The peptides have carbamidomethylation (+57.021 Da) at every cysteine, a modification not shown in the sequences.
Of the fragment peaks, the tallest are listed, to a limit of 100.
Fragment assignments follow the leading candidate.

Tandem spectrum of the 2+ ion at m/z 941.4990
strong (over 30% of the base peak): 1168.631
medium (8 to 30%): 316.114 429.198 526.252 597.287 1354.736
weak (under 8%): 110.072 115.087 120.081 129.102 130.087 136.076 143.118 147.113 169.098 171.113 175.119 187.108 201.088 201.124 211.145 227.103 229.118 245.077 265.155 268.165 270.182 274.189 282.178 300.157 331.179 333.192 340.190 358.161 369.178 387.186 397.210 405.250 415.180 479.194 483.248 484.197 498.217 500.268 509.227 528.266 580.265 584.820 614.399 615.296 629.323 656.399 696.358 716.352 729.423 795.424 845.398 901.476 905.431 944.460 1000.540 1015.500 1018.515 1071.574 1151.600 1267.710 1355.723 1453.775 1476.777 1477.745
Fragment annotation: 143.12 AV-CO internal, 169.10 PA internal, 171.11 AV internal, 175.12 y1, 187.11 VS internal, 201.09 EA internal, 201.12 a2, 229.12 b2, 245.08 DE internal, 268.17 VPA internal, 274.19 y2, 300.16 EAV internal, 316.11 DEA internal, 358.16 b3, 387.19 EAVS internal, 415.18 DEAV internal, 429.20 b4, 500.27 a5, 528.27 b5, 584.82 y11^2, 597.29 b6-H2O, 614.40 y5, 615.30 b6, 696.36 b7-H2O, 729.42 y6, 901.48 y8, 1000.54 y9, 1071.57 y10, 1151.60 y11-NH3, 1168.63 y11, 1267.71 y12, 1354.74 y13
Call: LDEAVSVPAVGDDQVLVR (near certain, 99%)
Molecular formula: C81H136N22O29; Theoretical neutral mass: 1880.9844 Da; Mass error: -0.5 ppm; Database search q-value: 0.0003; Protein: Enoyl reductase (ER) domain-containing protein (LOC100825430, I1I6Q9); Residues: 92-109; Neutral mass: 1880.983 Da

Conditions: Species of origin: Brachypodium distachyon. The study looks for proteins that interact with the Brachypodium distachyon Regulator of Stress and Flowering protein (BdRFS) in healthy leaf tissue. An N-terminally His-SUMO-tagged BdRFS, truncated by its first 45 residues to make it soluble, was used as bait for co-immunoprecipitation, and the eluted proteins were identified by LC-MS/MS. The sample: material: leaf; health: healthy; extract: co-immunoprecipitation eluate, in-gel trypsin digest. Protein digestion was performed with trypsin. The experiment used Q Exactive HF as its mass spectrometer. Fragment peaks have been charge-reduced to 1+ wherever their charge could be determined.